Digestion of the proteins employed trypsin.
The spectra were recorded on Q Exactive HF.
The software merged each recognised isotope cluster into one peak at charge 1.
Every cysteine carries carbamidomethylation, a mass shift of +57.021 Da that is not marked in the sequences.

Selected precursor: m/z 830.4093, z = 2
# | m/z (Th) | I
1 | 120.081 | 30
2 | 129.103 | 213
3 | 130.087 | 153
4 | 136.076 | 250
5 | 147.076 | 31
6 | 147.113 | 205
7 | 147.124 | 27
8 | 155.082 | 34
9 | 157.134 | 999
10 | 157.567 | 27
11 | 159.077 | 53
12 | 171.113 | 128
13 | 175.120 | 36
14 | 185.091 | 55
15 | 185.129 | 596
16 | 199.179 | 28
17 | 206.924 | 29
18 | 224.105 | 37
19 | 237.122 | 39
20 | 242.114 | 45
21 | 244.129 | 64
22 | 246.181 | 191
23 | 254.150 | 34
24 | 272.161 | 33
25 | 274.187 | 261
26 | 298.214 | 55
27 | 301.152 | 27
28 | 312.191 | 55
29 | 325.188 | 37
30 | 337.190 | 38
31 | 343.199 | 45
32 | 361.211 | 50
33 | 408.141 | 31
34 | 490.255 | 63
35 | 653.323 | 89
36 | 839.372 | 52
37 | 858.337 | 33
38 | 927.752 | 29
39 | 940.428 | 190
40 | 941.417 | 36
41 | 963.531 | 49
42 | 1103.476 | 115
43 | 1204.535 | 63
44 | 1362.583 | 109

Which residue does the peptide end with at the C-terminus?
Lysine (K)

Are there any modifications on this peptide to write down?
No modification to report.

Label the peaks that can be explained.
129.103 (y1-H2O); 130.087 (y1-NH3); 136.076 (Y immonium); 147.113 (y1); 157.134 (a2); 159.077 (GT internal); 171.113 (LG internal); 185.129 (b2); 246.181 (y2); 254.150 (LGT-H2O internal); 272.161 (LGT internal); 298.214 (b3); 343.199 (y3-H2O); 361.211 (y3); 408.141 (YED internal); 490.255 (y4); 653.323 (y5); 839.372 (y7); 940.428 (y8); 1103.476 (y9); 1204.535 (y10); 1362.583 (y12)

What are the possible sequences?
AILGTTYTGEYEDVK (99%)

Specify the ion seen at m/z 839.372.
m/z 839.372, ion y7, the last 7 residues (GEYEDVK), charge 1+.

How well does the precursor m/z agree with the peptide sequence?
Referenced to the computed m/z of 830.4092, the error is +0.1 ppm.

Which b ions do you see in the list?
b2 and b3.

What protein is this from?
Glutamate decarboxylase (SMACR_12755, A0A8S8ZNC3), residues 236 to 250.